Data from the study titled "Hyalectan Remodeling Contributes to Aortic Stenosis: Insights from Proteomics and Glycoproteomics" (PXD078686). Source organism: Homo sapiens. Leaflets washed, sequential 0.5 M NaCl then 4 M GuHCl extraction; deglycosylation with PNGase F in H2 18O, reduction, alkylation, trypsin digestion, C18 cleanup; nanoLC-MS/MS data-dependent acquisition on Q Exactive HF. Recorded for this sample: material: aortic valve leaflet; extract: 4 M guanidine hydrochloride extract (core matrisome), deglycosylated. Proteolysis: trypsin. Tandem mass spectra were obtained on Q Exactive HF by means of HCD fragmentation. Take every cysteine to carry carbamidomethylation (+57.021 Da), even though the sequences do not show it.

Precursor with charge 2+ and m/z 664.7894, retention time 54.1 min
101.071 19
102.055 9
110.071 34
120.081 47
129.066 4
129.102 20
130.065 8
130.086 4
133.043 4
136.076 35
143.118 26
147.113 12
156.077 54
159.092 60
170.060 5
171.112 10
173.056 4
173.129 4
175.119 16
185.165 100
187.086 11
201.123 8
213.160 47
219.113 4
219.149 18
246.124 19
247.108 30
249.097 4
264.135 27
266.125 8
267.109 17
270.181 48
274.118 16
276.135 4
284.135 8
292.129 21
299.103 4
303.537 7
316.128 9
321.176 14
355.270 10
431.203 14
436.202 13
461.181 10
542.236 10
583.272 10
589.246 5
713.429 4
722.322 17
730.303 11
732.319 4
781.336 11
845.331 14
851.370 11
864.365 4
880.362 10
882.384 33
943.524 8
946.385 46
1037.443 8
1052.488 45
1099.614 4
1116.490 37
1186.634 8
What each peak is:
* 101.071 = a1
* 102.055 = imm. E
* 110.071 = imm. H
* 120.081 = imm. F
* 136.076 = imm. Y
* 156.077 = y1
* 159.092 = imm. W
* 264.135 = a2
* 266.125 = y2-H2O
* 267.109 = y2-NH3
* 274.118 = b2-H2O
* 284.135 = y2
* 292.129 = b2
* 431.203 = y3
* 461.181 = b3-NH3
* 542.236 = y4-NH3
* 589.246 = b4-H2O
* 722.322 = y5
* 851.370 = y6
* 880.362 = b6-H2O
* 1037.443 = y7
Rank 1: QYWEYQFQH - 99%
PTMs: none
Formula: C64H77N15O17
Mass error: +1.6 ppm
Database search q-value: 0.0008
From protein: Vitronectin (VTN, P04004)
Protein positions: 278-286
Observed mass: 1327.564 Da
Peptide ends: one end was not made by the enzyme